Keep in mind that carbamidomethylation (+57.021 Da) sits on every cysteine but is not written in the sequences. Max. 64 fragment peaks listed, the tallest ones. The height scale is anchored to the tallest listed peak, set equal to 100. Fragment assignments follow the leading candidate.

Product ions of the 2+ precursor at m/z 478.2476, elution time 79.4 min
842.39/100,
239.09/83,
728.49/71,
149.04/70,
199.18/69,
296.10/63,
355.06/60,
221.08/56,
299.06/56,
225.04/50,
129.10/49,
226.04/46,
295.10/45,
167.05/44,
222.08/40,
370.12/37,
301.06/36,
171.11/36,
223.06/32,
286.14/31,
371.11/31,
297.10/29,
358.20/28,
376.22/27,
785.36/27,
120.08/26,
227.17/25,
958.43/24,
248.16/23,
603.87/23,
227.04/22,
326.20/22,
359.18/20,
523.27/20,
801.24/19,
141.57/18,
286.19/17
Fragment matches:
y2 248.16
y3 376.22
y4 523.27
y6 785.36
y7 842.39
b2 171.11
b3 286.14
y1-18 129.10
y3-18 358.20
y3-17 359.18
immonium F 120.08
Hits:
1. LGDFFQTK: almost certain, 98%
Molecular formula: C45H66N10O13
Share of listed intensity explained: 26%
Bond coverage: 6 of 7
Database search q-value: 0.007
Observed mass: 954.481 Da
Order not shown by the fragments: T7-K8

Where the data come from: Cleaved with trypsin. Acquired on Orbitrap Exploris 480 with HCD.